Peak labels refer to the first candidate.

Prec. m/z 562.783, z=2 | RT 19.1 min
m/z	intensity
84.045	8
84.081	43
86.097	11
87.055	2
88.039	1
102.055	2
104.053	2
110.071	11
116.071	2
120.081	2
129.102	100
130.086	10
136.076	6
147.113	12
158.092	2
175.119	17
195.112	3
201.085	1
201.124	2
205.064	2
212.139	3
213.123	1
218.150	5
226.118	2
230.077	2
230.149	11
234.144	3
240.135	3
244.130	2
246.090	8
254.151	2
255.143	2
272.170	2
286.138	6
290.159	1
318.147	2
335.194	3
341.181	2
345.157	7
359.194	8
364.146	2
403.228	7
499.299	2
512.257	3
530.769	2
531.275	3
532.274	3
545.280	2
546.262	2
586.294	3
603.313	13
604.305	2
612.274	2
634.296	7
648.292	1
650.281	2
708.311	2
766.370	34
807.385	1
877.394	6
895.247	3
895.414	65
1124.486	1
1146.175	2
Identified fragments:
84.045: Imm-E-H2O
84.081: Imm-K-NH3
102.055: Imm-E
136.076: Imm-Y
158.092: y1-NH3+
175.119: y1+
212.139: b2-H2O+
213.123: b2-NH3+
230.149: b2+
341.181: b3-H2O+
359.194: b3+
403.228: y3+
512.257: y8++
532.274: y4+
603.313: y5+
766.370: y6+
895.414: y7+
Best candidate: TKEYAEVER
Estimated confidence: 99%
Modified residues: none; Elemental formula: C48H77N13O18; Protein: ABC-type glutathione-S-conjugate transporter (MEDL_3617, A0A8S3PYI9); Protein's organism: Mytilus edulis; Measured neutral mass: 1123.551 Da; Order not shown by the fragments: V7-E8

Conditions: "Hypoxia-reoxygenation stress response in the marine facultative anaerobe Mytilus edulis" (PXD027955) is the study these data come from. Species: Mytilus edulis. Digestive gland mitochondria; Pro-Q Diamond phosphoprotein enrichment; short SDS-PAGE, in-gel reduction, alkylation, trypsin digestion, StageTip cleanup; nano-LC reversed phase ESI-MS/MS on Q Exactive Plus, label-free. Sample conditions: material: digestive gland mitochondria; extract: phosphoprotein enrichment; treatment: normoxic control. Digestion: trypsin.